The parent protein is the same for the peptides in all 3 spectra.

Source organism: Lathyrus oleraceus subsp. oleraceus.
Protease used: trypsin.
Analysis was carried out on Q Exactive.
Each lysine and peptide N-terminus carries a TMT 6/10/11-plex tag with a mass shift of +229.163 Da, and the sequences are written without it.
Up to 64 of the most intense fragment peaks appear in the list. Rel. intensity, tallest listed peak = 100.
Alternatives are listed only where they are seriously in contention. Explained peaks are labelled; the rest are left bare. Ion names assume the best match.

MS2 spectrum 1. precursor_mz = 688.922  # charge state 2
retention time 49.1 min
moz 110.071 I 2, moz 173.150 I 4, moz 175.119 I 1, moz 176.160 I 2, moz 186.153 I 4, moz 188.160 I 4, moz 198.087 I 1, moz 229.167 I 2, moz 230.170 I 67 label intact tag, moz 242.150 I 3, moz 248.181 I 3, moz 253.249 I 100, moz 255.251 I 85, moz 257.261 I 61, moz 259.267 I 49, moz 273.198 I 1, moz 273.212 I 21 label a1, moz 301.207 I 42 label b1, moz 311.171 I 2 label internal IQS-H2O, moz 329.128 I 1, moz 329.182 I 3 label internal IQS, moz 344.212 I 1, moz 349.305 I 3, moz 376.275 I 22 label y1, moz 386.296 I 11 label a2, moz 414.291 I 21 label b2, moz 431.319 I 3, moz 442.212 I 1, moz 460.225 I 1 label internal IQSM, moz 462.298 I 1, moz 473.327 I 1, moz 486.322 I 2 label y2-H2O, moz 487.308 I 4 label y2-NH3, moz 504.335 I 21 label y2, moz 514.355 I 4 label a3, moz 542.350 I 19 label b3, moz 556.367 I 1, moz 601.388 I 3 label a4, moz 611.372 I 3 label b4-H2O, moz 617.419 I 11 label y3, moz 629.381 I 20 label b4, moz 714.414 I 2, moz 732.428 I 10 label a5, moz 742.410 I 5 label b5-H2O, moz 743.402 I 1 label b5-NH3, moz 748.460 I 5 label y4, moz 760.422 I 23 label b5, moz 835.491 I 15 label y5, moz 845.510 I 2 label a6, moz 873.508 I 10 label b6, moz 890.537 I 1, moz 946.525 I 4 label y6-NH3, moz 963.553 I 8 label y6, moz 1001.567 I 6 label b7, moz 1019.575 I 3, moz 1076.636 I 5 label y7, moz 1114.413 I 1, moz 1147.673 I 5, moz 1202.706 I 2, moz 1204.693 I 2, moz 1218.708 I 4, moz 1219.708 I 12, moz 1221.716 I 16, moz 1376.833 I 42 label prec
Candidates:
* AIQSMIQK	99%

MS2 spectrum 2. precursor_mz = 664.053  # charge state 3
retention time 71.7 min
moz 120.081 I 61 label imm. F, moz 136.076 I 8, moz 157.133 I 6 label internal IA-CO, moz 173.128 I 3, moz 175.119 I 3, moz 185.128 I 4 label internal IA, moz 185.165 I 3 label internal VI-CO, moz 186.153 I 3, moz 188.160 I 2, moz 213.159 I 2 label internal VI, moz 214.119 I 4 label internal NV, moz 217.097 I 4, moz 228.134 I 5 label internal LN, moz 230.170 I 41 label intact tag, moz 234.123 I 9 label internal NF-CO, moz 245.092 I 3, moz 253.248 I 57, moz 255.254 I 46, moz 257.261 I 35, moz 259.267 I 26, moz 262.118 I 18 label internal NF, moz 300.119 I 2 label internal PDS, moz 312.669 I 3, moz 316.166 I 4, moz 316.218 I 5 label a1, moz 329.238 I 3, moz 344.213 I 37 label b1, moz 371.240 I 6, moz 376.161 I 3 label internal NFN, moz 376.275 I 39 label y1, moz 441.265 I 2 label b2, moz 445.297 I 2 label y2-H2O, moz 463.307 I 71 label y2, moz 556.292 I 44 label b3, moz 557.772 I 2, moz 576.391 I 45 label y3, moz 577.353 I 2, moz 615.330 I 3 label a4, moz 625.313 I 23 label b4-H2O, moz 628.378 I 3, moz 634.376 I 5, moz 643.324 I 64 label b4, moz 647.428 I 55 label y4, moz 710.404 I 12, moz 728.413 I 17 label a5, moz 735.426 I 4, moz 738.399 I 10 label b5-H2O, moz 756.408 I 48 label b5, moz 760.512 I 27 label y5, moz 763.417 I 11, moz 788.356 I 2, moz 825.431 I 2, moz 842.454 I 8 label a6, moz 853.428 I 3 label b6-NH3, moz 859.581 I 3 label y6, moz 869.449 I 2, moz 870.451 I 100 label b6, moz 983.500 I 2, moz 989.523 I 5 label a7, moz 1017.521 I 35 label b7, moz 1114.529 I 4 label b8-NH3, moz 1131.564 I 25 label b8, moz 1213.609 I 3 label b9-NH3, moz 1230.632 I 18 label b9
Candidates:
* NPDSLNFNVIAISK	99%

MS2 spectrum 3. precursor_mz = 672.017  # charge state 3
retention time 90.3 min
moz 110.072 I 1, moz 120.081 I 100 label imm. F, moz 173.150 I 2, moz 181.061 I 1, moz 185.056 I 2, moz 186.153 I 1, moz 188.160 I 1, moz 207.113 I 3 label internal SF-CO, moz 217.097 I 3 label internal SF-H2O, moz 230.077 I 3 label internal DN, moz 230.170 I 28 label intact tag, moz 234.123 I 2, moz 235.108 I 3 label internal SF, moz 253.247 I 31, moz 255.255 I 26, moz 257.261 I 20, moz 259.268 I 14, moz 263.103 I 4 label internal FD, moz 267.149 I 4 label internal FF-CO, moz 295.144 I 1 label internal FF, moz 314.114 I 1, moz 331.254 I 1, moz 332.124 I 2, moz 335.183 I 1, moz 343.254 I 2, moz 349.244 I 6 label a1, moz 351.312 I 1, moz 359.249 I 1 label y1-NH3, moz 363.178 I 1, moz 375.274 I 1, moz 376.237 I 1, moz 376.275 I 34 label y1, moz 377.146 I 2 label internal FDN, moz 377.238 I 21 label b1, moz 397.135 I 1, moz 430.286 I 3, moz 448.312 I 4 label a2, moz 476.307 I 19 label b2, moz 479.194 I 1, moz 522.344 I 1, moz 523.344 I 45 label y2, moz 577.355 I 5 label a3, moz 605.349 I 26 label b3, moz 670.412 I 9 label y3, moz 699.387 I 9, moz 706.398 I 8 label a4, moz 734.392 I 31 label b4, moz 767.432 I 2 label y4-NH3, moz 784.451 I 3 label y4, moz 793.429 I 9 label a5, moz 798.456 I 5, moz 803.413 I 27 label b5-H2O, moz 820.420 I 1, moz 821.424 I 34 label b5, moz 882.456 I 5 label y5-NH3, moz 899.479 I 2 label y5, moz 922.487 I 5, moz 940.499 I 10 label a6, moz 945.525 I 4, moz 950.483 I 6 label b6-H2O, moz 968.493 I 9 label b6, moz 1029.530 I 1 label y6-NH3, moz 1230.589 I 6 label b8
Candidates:
* FVEESFFDNFFK	99%

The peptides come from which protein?
Ubiquitin carboxyl-terminal hydrolase (KIW84_042275, A0A9D4XC05, Pisum sativum).

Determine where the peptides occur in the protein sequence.
FVEESFFDNFFK (112-123), AIQSMIQK (204-211), NPDSLNFNVIAISK (212-225).

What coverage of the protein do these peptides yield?
34 of 227 amino acid residues (15%).